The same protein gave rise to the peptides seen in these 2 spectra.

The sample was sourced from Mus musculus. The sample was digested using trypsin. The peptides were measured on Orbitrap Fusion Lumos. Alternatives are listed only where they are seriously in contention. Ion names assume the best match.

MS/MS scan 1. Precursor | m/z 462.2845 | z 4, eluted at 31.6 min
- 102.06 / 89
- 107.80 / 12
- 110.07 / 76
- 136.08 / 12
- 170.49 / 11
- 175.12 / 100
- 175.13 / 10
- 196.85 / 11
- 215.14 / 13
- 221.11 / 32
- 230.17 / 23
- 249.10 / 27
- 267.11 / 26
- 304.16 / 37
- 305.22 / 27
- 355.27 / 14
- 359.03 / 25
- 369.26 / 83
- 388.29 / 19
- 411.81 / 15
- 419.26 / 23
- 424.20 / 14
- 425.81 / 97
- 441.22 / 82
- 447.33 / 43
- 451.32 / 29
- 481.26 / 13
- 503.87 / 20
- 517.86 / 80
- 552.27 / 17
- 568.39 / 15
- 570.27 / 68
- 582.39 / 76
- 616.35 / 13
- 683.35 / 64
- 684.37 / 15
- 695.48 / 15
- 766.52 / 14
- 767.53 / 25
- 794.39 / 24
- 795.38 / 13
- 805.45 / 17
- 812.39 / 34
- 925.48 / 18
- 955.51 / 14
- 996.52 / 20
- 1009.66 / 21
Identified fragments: 175.12 (y1), 304.16 (y2), 441.22 (y3), 221.11 (y3++), 570.27 (y4), 683.35 (y5), 812.39 (y6), 925.48 (y7), 996.52 (y8), 369.26 (b1++), 425.81 (b2++), 517.86 (b4++), 582.39 (b5++), 794.39 (y6-H2O), 249.10 (int(EH-H2O)), 267.11 (int(EH)), 102.06 (imm. E), 110.07 (imm. H), 305.22 (tag ion)
Match: [TMTpro]-K[TMTpro]LALELEHER (very high)

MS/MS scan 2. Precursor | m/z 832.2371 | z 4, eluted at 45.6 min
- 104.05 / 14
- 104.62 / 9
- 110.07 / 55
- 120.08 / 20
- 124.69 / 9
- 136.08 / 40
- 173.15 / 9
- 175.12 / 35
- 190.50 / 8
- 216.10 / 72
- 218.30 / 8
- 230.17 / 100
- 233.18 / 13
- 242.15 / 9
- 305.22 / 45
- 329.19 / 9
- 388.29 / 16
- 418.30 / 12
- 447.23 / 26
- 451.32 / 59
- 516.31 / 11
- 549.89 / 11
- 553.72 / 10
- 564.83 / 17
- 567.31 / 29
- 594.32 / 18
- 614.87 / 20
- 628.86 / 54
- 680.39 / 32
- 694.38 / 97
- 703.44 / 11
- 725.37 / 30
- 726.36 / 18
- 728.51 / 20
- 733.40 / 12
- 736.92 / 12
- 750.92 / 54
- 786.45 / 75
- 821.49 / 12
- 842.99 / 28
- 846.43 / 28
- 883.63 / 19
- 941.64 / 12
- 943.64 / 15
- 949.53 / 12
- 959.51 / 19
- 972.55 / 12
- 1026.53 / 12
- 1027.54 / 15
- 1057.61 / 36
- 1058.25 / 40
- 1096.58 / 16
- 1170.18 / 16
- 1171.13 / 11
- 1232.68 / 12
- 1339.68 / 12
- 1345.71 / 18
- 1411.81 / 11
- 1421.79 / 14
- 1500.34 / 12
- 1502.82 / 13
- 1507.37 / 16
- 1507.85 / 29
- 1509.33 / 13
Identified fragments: 451.32 (y1), 883.63 (y2), 821.49 (y9++), 567.31 (b2), 564.83 (b4++), 628.86 (b5++), 694.38 (b6++), 750.92 (b7++), 786.45 (b8++), 842.99 (b9++), 949.53 (b11-NH3++), 104.05 (imm. M), 120.08 (imm. F), 305.22 (tag ion)
Match: [TMTpro]-FDK[TMTpro]EQMIALTEANETLK[TMTpro]K[TMTpro] (very high)

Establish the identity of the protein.
Golgin subfamily A member 3 (Golga3, P55937).

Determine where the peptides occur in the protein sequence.
FDKEQMIALTEANETLKK (937-954), KLALELEHER (1105-1114).

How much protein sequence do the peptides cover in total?
Of 1487 residues, they cover 28 (2%).